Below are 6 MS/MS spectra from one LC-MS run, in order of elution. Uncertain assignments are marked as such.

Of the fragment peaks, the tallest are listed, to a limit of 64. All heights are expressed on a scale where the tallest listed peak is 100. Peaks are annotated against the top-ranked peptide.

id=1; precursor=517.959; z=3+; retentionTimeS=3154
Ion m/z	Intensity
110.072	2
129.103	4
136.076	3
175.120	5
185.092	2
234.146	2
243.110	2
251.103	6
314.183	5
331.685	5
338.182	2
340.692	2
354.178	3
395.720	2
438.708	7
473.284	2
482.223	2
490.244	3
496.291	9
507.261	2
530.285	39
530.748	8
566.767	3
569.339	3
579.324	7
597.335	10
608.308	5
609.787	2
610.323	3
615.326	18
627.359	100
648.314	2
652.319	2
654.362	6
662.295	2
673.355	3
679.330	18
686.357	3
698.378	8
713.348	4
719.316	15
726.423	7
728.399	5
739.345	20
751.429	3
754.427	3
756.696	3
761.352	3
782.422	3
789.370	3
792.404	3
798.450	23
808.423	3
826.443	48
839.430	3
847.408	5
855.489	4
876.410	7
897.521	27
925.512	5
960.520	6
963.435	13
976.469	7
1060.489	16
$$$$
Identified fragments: y1 = 175.120, y4 = 473.284, y6 = 627.359, y6++ = 314.183, y7 = 726.423, b4 = 496.291, b5 = 597.335, b6 = 698.378, b7 = 826.443, b8 = 925.512, b5-H2O = 579.324, b6-H2O++ = 340.692, a5 = 569.339, a7 = 798.450, a8 = 897.521, int PGQA = 354.178
Possible peptides:
1) RLPETTQVPGQAVR [high, 99%]
Elemental formula: C66H114N22O21
Taxon: Toxoplasma gondii
Order taken from the database: R1-E4, P9-G10, Q11-V13
Apparently also in the isolation window: ETVSAPSHMTC[Carbamidomethyl]LSK/3 at m/z 516.58, with y2 = 234.146, y4 = 507.261, y5 = 608.308, y6 = 739.345, y7 = 876.410, y8 = 963.435, y9 = 1060.489

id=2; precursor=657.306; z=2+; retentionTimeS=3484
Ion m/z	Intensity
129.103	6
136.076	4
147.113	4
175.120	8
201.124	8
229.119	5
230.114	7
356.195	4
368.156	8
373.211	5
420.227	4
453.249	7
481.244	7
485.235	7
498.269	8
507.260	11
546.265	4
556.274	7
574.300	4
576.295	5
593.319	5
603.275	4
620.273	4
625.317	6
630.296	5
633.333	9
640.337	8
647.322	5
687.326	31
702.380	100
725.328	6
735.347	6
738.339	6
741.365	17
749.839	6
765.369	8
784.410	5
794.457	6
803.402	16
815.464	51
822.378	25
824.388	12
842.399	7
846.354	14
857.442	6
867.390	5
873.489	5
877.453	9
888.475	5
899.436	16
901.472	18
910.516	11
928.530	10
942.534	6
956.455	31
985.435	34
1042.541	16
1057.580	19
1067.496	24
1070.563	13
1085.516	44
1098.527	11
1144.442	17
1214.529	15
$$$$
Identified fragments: y1 = 147.113, y3 = 420.227, y4 = 507.260, y6 = 741.365, y7 = 842.399, y8 = 899.436, y9 = 956.455, y11 = 1214.529, b2 = 229.119, y1-H2O = 129.103, y7-H2O = 824.388, y10-H2O = 1067.496, a2 = 201.124
Possible peptides:
1) VEEGGTSFSC[Carbamidomethyl]LK [high, 99%]
Elemental formula: C55H88N14O21S
Taxon: Toxoplasma gondii
Order taken from the database: S7-F8, C10-L11

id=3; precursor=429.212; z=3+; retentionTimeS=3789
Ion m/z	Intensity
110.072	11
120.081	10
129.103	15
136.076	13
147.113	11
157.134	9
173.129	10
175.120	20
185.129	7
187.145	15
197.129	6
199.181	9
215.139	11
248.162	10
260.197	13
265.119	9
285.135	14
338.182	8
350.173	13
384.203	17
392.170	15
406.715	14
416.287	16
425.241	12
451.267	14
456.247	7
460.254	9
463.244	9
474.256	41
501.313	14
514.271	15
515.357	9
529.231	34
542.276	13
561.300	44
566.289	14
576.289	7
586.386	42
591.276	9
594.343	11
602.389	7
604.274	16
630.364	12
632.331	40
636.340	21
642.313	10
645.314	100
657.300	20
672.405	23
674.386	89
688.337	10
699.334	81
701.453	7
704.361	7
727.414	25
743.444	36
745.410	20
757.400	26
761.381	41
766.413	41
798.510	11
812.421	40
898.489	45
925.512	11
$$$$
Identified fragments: y1 = 175.120, y3 = 392.170, y4 = 529.231, y4++ = 265.119, y5 = 642.313, y6 = 699.334, y6++ = 350.173, y7 = 812.421, y7++ = 406.715, y8 = 925.512, b7 = 757.400, imm. H = 110.072
Possible peptides:
1) AC[Carbamidomethyl]ELLGLHC[Carbamidomethyl]GR [high, 99%]
Elemental formula: C52H88N18O16S2
Order taken from the database: A1-E3, C9-G10
Apparently also in the isolation window: VFHPLVDPETK/3 at m/z 427.90, with y1 = 147.113, y2 = 248.162, b3 = 384.203, y4 = 474.256, b5 = 594.343, y8 = 898.489

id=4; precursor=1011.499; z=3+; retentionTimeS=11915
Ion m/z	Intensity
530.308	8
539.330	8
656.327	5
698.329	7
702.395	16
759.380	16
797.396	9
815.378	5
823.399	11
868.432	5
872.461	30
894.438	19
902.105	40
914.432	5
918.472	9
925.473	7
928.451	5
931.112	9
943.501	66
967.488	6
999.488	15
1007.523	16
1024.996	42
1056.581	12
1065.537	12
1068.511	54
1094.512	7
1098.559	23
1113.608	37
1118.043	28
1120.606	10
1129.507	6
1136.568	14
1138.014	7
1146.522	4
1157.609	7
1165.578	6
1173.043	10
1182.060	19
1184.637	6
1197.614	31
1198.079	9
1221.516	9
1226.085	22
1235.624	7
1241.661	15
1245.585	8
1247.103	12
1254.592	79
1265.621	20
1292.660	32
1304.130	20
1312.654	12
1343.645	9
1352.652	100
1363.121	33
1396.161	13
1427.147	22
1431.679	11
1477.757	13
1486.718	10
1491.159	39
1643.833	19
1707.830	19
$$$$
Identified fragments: y7 = 823.399, y8 = 894.438, y9 = 1007.523, y10 = 1120.606, y11 = 1235.624, y12 = 1292.660, y14 = 1477.757, y16++ = 868.432, y19++ = 1024.996, y20++ = 1068.511, y21++ = 1118.043, y23++ = 1226.085, y24++ = 1254.592, y25++ = 1304.130, y26++ = 1352.652, y27++ = 1396.161, y27+++ = 931.112, y28++ = 1431.679, y24-H2O++ = 1245.585, y26-H2O++ = 1343.645
Possible peptides:
1) VAASPVGSEVSPSEEEGKGDLLASLSETMR [high, 99%]
Elemental formula: C126H210N34O50S
Order taken from the database: V1-A2, S8-E9, P12-E14, G17-K18, S24-R30

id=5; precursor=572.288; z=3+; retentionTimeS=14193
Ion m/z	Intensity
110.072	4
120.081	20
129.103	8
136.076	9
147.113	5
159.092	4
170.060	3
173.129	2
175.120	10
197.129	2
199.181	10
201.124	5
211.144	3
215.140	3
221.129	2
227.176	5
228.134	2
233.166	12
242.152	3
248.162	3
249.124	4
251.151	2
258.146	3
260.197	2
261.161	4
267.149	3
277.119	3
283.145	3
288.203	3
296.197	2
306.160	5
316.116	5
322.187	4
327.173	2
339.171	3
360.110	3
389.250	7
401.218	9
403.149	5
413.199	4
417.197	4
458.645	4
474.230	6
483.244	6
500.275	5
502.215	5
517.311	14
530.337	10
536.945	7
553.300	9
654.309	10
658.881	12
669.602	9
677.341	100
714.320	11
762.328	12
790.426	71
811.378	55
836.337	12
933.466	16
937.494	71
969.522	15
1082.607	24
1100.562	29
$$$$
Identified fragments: y1 = 175.120, y2 = 288.203, y3 = 389.250, y4 = 517.311, y5 = 677.341, y5++ = 339.171, y6 = 790.426, y7 = 937.494, y8 = 1100.562, b2 = 201.124, a2 = 173.129, int TL-H2O = 197.129, int TL = 215.140, int FL-CO = 233.166, int FL = 261.161, int DEA = 316.116, int SDEA = 403.149, imm. F = 120.081, imm. Y = 136.076
Possible peptides:
1) LSDEAVYFLC[Carbamidomethyl]QTLR [high, 99%]
Elemental formula: C76H119N19O24S
Taxon: Toxoplasma gondii
Order taken from the database: L1-S2, D3-V6

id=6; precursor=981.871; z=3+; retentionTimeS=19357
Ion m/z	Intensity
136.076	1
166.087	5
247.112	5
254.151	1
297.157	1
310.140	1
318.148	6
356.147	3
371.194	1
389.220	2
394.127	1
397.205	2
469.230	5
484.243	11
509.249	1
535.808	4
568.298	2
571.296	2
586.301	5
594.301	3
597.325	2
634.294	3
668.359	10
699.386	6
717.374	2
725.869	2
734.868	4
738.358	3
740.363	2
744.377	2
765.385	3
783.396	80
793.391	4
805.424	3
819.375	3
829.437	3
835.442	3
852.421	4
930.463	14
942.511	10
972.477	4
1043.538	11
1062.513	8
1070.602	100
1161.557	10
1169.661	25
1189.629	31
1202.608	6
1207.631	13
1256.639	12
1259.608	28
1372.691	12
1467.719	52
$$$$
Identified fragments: y10 = 1070.602, y10++ = 535.808, y11 = 1169.661, b7 = 594.301, b9 = 793.391, b9++ = 397.205, b13 = 1207.631, b15++ = 717.374, b13-H2O = 1189.629, b17-H2O++ = 829.437, int PEE = 356.147, int LPEE = 469.230, int PEELV = 568.298
Possible peptides:
1) AGHTAGVAQLTSLPEELVVPAGQLGTWLK [low, 60%]

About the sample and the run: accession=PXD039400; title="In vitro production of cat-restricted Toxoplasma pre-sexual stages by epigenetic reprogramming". Organisms in this study: Homo sapiens and Toxoplasma gondii RH. Recorded for this sample: strain: RH AP2XII-1 mAID / AP2XI-2 mAID; material: infected human foreskin fibroblast cells; genotype: AP2XII-1 and AP2XI-2 conditional double knockdown (auxin-inducible degron); treatment: indole-3-acetic acid (AP2 depletion); time: 48 h; medium: DMEM with 10% fetal bovine serum. The protease used was trypsin. Note that the instrument was Q Exactive HF.